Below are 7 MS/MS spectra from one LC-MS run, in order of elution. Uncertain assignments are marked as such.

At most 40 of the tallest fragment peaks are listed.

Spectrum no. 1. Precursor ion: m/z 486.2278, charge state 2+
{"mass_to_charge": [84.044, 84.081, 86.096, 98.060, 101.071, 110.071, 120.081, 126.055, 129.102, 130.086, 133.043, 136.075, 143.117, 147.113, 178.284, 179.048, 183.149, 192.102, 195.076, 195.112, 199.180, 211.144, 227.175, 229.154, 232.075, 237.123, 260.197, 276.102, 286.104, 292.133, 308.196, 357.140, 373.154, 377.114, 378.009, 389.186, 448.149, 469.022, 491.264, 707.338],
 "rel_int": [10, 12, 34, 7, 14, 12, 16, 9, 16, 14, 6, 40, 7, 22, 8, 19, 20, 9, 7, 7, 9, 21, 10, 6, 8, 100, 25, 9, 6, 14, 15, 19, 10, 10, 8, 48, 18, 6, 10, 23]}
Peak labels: imm(K-NH3) at 84.08, imm(L/I) at 86.10, y1-H2O+ at 129.10, y1-NH3+ at 130.09, imm(C(cam)) at 133.04, imm(Y) at 136.08, y1+ at 147.11, int. C(+57.02)A at 232.08, a2+ at 237.12, y2+ at 260.20, int. TDC(+57.02) at 377.11, int. TDC(+57.02)A at 448.15, y4+ at 491.26, y6+ at 707.34
ID: TYTDC(+57.02)AIK, probability 0.98
Calculated mass: 970.4430 Da | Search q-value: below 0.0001 | Neutral mass: 970.441 Da

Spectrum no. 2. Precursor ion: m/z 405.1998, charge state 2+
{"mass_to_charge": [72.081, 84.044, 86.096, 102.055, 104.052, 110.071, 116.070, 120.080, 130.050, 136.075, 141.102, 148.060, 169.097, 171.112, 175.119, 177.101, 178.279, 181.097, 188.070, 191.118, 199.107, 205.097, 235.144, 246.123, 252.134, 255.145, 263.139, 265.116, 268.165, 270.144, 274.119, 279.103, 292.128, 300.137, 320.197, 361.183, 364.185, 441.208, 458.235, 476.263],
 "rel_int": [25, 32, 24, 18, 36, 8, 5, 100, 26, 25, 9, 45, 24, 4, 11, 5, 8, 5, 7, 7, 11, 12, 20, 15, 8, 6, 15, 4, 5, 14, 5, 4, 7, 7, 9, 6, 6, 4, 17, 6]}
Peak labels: imm(E-H2O) at 84.04, imm(E) at 102.06, imm(F) at 120.08, y1+ at 175.12, a2+ at 177.10, b2+ at 205.10, y3+ at 361.18, y4-NH3+ at 441.21, y4+ at 458.24
ID: FGFPGER, probability 0.55; alternatively anything else, probability 0.45
Neutral mass: 808.385 Da

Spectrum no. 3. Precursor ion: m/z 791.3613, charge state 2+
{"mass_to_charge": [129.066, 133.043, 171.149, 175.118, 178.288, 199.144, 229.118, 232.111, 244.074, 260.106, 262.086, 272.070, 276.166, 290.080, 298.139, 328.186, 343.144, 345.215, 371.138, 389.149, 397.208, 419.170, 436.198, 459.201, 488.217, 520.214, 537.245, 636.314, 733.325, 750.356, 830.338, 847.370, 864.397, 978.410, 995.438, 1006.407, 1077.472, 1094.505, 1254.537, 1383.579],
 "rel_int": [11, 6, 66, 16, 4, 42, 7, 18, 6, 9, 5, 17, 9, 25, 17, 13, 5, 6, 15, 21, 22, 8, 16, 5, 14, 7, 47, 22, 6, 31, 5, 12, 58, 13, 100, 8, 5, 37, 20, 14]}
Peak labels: imm(C(cam)) at 133.04, a2+ at 171.15, y1+ at 175.12, b2+ at 199.14, int. VE at 229.12, int. C(+57.02)V-CO at 232.11, int. TC(+57.02)-H2O at 244.07, int. C(+57.02)V at 260.11, int. TC(+57.02) at 262.09, int. EC(+57.02)-H2O at 272.07, y2+ at 276.17, int. EC(+57.02) at 290.08, b3+ at 328.19, int. VEC(+57.02)-H2O at 371.14, int. VEC(+57.02) at 389.15, y3-NH3+ at 419.17, y3+ at 436.20, int. VMNN at 459.20, b4+ at 488.22, y4-NH3+ at 520.21, y4+ at 537.25, y5+ at 636.31, y6-NH3+ at 733.33, y6+ at 750.36, y7-NH3+ at 847.37, y7+ at 864.40, y8-NH3+ at 978.41, y8+ at 995.44, y9-NH3+ at 1077.47, y9+ at 1094.51, y10+ at 1254.54, y11+ at 1383.58
ID: VVEC(+57.02)VMNNVTC(+57.02)TR, probability 0.99
Calculated mass: 1580.7109 Da | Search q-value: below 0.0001 | Neutral mass: 1580.708 Da

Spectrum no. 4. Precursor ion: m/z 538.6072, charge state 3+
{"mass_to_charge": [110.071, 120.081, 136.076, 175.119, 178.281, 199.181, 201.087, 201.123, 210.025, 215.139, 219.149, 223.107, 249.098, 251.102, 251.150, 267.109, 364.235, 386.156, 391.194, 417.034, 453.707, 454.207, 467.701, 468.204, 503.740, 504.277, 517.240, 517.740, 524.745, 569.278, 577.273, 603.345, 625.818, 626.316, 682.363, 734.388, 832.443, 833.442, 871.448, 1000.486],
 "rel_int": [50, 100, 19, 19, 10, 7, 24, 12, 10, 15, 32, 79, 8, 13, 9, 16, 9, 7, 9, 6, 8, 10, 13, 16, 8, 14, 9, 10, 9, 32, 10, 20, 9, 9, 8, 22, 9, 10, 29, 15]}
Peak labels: imm(H) at 110.07, imm(Y) at 136.08, y1+ at 175.12, int. IT at 215.14, a2+ at 223.11, int. HE-H2O at 249.10, b2+ at 251.10, int. IH at 251.15, int. HE at 267.11, int. LIH at 364.24, y3+ at 391.19, y4+ at 504.28, y9++ at 569.28, y5+ at 603.35, y10++ at 625.82, y10++ isotope at 626.32, y11++ at 682.36, y6+ at 734.39, y7+ at 871.45, y8+ at 1000.49
ID: SYLIHEHMVITDR, probability 0.99
Calculated mass: 1612.8032 Da | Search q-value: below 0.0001 | Neutral mass: 1612.800 Da

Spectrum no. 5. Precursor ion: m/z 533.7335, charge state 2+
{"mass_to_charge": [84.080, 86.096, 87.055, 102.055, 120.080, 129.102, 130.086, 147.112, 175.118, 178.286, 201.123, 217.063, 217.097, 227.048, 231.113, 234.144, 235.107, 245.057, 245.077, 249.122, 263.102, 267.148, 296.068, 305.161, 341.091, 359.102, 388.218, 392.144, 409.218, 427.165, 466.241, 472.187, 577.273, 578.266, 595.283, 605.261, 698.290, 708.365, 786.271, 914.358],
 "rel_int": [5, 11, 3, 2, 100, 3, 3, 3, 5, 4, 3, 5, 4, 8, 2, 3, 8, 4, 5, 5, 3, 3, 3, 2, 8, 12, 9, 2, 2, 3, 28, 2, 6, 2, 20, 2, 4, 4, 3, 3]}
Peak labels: imm(L/I) at 86.10, imm(N) at 87.06, imm(E) at 102.06, imm(F) at 120.08, y1+ at 175.12, a2+ at 217.06, int. SF-H2O at 217.10, b2-H2O+ at 227.05, int. SF at 235.11, b2+ at 245.06, y2-NH3+ at 305.16, b3-H2O+ at 341.09, b3+ at 359.10, y3+ at 409.22, y4+ at 466.24, b4+ at 472.19, y5-H2O+ at 577.27, y5+ at 595.28, y6+ at 708.37
ID: C(+39.99)TNLEGSFR, probability 0.75; alternatively anything else, probability 0.25
Neutral mass: 1065.452 Da

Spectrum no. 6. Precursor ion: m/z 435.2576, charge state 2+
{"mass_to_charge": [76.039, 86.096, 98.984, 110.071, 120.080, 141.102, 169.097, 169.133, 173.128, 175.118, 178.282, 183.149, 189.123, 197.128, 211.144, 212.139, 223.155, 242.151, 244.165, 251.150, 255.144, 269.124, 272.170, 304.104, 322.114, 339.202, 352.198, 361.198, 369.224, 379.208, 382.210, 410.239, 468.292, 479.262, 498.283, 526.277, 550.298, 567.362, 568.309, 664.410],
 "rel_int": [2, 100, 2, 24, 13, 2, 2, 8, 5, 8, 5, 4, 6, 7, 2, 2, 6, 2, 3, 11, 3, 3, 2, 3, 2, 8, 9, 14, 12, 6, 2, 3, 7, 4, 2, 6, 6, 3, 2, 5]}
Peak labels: y1+ at 76.04, imm(L/I) at 86.10, a2+ at 141.10, b2+ at 169.10, y2+ at 189.12, int. PLQ at 339.20, b4+ at 410.24, b6-H2O+ at 550.30, b6+ at 568.31
ID: APLQGTLLG, probability 0.75; alternatively anything else, probability 0.25
Neutral mass: 868.501 Da

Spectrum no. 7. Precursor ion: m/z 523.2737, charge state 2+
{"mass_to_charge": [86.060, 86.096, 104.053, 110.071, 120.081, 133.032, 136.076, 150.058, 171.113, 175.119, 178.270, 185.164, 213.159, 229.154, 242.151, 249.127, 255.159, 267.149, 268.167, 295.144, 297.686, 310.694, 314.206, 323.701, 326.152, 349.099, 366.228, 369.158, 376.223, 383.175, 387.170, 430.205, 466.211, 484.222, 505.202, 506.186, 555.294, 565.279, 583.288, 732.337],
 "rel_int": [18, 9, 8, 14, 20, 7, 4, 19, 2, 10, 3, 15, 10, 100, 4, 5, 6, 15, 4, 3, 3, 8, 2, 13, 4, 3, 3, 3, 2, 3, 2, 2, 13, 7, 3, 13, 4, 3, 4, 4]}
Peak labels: imm(L/I) at 86.10, imm(M) at 104.05, y1+ at 150.06, a2+ at 185.16, b2+ at 213.16, y2+ at 249.13, b3+ at 314.21, y7+ at 732.34
ID: VLTPPMGTVM, probability 0.65; alternatively anything else, probability 0.35
Neutral mass: 1044.533 Da

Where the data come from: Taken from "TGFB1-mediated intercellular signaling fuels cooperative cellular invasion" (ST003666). The sample is from Homo sapiens. The study asks how leader and follower cell subpopulations, isolated from a collectively invading cancer cell population by image-guided selection (SaGA), communicate during cooperative invasion. Conditioned media from the two subpopulations were compared by label-free proteomics to define differences in their secreted proteins. Conditions of this sample: material: conditioned medium; strain: follower subpopulation. Enzyme used for proteolysis: trypsin. Spectra from Thermo Orbitrap Fusion Lumos Tribrid, fragmentation method HCD.